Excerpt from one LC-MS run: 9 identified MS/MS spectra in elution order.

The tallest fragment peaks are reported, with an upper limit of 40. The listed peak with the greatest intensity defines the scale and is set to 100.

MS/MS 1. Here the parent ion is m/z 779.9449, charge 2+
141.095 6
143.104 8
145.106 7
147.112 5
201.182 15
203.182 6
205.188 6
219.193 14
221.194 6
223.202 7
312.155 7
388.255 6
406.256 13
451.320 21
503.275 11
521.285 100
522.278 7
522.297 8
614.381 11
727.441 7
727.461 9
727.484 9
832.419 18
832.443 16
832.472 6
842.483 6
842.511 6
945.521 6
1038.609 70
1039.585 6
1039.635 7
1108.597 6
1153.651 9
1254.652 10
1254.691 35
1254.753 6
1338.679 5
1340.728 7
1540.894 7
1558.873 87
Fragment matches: 312.155: int(DPV), 406.256: b1+, 451.320: y1+, 503.275: b2-H2O+, 521.285: b2+, 614.381: y2+, 727.461: y3+, 832.443: b5+, 842.483: y4+, 945.521: b6+, 1038.609: y6+, 1108.597: b7+, 1153.651: y7+
Assignment: (itraq8)-TDPVDIYK(itraq8)
Reliability: confident, 99%
Not ruled out: none found
PTMs: an iTRAQ 8-plex tag on the N-terminus and an iTRAQ 8-plex tag on K8
Formula: C57[13C]14H115N15[15N]2O21
Source protein: IQ motif containing GTPase activating protein 1 (IQGAP1, A0ABI7Y4J9)

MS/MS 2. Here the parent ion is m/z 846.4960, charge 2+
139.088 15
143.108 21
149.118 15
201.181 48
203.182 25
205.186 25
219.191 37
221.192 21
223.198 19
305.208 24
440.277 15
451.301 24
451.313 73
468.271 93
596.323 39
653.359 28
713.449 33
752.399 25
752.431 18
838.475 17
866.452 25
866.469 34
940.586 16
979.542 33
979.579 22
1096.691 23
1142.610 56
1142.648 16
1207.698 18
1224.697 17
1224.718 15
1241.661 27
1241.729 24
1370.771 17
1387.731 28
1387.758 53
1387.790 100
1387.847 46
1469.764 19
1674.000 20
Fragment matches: 305.208: tag ion, 440.277: a1+, 451.313: y1+, 468.271: b1+, 596.323: b2+, 653.359: b3+, 713.449: y3+, 752.431: b4+, 866.469: b5+, 940.586: y5+, 979.542: b6+, 1142.610: b7+, 1207.698: y8-NH3+, 1224.718: y8+, 1241.661: b8+
Assignment: (itraq8)-YQGVNLYVK(itraq8)
Reliability: confident, 99%
Not ruled out: none found
PTMs: an iTRAQ 8-plex tag on the N-terminus and an iTRAQ 8-plex tag on K9
Formula: C65[13C]14H126N18[15N]2O20

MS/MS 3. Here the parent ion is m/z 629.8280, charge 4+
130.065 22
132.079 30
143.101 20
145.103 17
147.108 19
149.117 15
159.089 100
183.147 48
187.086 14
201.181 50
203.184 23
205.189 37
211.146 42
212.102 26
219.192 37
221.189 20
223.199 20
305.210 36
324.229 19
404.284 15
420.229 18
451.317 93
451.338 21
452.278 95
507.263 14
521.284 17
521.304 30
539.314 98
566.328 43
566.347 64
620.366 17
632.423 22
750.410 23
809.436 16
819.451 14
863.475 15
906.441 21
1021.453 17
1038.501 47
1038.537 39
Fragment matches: 159.089: immonium W, 212.102: int(PN), 305.210: tag ion, 324.229: int(PII), 451.317: y1+, 452.278: b1+, 521.304: b2-H2O+, 539.314: b2+, 566.347: y2+, 750.410: b4+, 809.436: y4+, 1038.501: b7+
Assignment: (itraq8)-FSPNSSNPIIVSC(cam)GWDK(itraq8)
Reliability: fairly confident, 90%
Not ruled out: none found
PTMs: an iTRAQ 8-plex tag on the N-terminus, carbamidomethylation on C13 and an iTRAQ 8-plex tag on K17
Formula: C98[13C]14H174N28[15N]2O33S
Source protein: Small ribosomal subunit protein RACK1 (RACK1, A0ABI7Z9T3)

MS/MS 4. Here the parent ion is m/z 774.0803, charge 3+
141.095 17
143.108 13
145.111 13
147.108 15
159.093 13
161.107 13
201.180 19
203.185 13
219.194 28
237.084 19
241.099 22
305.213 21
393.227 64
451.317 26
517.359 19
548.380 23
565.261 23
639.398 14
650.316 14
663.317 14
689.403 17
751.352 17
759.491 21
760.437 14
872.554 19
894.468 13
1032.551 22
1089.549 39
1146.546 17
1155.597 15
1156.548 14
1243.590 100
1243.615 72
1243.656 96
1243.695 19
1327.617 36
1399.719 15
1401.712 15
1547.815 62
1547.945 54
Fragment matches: 305.213: tag ion, 451.317: y1+, 517.359: b2+, 639.398: y3+, 872.554: b5+
Assignment: (itraq8)-VINQILTEM(ox)DGM(ox)STK(itraq8)
Reliability: fairly confident, 90%
Not ruled out: none found
PTMs: an iTRAQ 8-plex tag on the N-terminus, oxidation on M9, oxidation on M12 and an iTRAQ 8-plex tag on K15
Formula: C84[13C]14H170N24[15N]2O33S2
Source protein: Transitional endoplasmic reticulum ATPase (VCP, A0ABI7XMA1)

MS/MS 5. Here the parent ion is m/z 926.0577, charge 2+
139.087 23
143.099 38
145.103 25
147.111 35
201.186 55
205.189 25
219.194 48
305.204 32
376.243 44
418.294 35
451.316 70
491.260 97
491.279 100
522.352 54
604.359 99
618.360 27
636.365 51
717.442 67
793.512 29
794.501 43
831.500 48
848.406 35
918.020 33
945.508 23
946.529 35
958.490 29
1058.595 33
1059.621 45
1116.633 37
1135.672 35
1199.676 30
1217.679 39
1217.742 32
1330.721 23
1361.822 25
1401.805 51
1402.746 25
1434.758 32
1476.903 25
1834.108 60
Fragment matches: 376.243: b1+, 451.316: y1+, 491.279: b2+, 522.352: y2+, 604.359: b3+, 717.442: b4+, 793.512: y5+, 831.500: b5+, 1058.595: b7+, 1199.676: b9-NH3+
Assignment: (itraq8)-ADLINNLGTIAK(itraq8)
Reliability: confident, 99%
Not ruled out: none found
PTMs: an iTRAQ 8-plex tag on the N-terminus and an iTRAQ 8-plex tag on K12
Formula: C68[13C]14H143N21[15N]2O24

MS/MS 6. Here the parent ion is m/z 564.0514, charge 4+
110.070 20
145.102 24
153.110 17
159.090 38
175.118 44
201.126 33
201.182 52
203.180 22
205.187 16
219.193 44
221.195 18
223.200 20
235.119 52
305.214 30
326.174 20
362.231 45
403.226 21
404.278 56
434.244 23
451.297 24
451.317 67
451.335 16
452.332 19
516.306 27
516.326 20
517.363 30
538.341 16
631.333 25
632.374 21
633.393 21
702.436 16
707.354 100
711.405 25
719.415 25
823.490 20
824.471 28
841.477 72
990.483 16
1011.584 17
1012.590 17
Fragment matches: 110.070: immonium H, 175.118: y1+, 362.231: b1+, 403.226: y3+, 516.306: y4+, 631.333: y5+, 707.354: b4+, 841.477: y7+, 990.483: b7-H2O+, 1011.584: y9+, 1012.590: y9+ iso1
Assignment: (itraq8)-GTEDITSPHGIPLDLLDR
Reliability: fairly confident, 90%
Not ruled out: none found
PTMs: an iTRAQ 8-plex tag on the N-terminus
Formula: C91[13C]7H161N26[15N]O33
Source protein: RuvB-like helicase (RUVBL1, A0ABI7WRT9)

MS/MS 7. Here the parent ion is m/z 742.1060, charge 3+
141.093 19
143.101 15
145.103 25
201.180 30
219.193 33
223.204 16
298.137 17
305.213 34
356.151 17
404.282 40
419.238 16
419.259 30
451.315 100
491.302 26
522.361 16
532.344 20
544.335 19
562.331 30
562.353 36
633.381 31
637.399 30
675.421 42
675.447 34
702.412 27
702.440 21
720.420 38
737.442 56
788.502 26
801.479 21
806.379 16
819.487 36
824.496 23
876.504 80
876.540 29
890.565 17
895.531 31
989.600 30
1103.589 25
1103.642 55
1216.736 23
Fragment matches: 305.213: tag ion, 419.259: b1+, 451.315: y1+, 522.361: y2+, 532.344: b2+, 633.381: b3+, 702.412: b4-H2O+, 720.420: b4+, 737.442: y5+, 801.479: b5-H2O+, 819.487: b5+, 824.496: y6+, 876.504: b6+, 895.531: y7+, 989.600: b7+, 1103.642: b8+, 1216.736: b9+
Assignment: (itraq8)-NLTSVGLNLIASGGTAK(itraq8)
Reliability: confident, 99%
Not ruled out: none found
PTMs: an iTRAQ 8-plex tag on the N-terminus and an iTRAQ 8-plex tag on K17
Formula: C83[13C]14H170N26[15N]2O30
Source protein: Bifunctional purine biosynthesis protein ATIC (ATIC, A0ABI7ZRX7)

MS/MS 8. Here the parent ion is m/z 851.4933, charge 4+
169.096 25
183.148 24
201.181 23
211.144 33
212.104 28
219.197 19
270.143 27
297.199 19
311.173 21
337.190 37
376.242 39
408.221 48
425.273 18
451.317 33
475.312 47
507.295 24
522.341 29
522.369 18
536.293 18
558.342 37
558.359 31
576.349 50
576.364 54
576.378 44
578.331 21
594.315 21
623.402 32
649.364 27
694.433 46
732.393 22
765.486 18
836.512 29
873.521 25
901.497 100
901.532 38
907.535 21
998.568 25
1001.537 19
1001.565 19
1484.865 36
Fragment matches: 169.096: int(PA), 183.148: int(PL-CO), 211.144: int(PL), 212.104: int(PGG), 270.143: int(TPA), 376.242: b1+, 408.221: int(PPAAA), 425.273: int(PLLT), 451.317: y1+, 475.312: b2+, 558.359: b3-H2O+, 576.364: b3+, 623.402: y3+, 694.433: y4+, 765.486: y5+, 836.512: y6+, 901.497: b6+, 907.535: y7+, 998.568: b7+, 1484.865: y14+
Assignment: (itraq8)-AVTPPMPLLTPATPGGLPPAAAVAAAAATAK(itraq8)
Reliability: fairly confident, 90%
Not ruled out: none found
PTMs: an iTRAQ 8-plex tag on the N-terminus and an iTRAQ 8-plex tag on K31
Formula: C141[13C]14H260N38[15N]2O42S
Source protein: Poly(U)-binding-splicing factor PUF60 (PUF60, A0ABI7VSR7)

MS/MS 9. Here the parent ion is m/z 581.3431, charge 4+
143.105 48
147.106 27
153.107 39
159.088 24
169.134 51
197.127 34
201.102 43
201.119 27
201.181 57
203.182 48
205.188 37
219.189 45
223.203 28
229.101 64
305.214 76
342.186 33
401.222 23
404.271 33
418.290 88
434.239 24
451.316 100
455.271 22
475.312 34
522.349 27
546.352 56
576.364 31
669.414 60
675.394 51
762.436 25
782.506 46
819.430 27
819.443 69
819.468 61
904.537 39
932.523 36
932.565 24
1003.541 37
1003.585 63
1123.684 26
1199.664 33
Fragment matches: 418.290: b1+, 451.316: y1+, 522.349: y2+, 546.352: b2+, 669.414: y3+, 675.394: b3+, 762.436: b4+, 782.506: y4+, 819.443: b5+, 904.537: a6+, 932.523: b6+, 1003.585: b7+, 1123.684: y7+, 1199.664: b9+
Assignment: (itraq8)-LQESGLAPVPMIIFAK(itraq8)
Reliability: confident, 99%
Not ruled out: none found
PTMs: an iTRAQ 8-plex tag on the N-terminus and an iTRAQ 8-plex tag on K16
Formula: C94[13C]14H180N24[15N]2O27S
Source protein: Uroporphyrinogen decarboxylase (UROD, A0ABI7ZV93)

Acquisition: This sample is of Felis catus origin. Cats were orally infected with Toxoplasma gondii PRU cysts or given PBS, and six organs were harvested on day 7 post-infection. iTRAQ 8-plex proteomics compared infected and control cats in each organ. Conditions of this sample: time: 7 days post-infection. The sample was digested using trypsin. The mass spectrometer used for acquisition was TripleTOF 5600.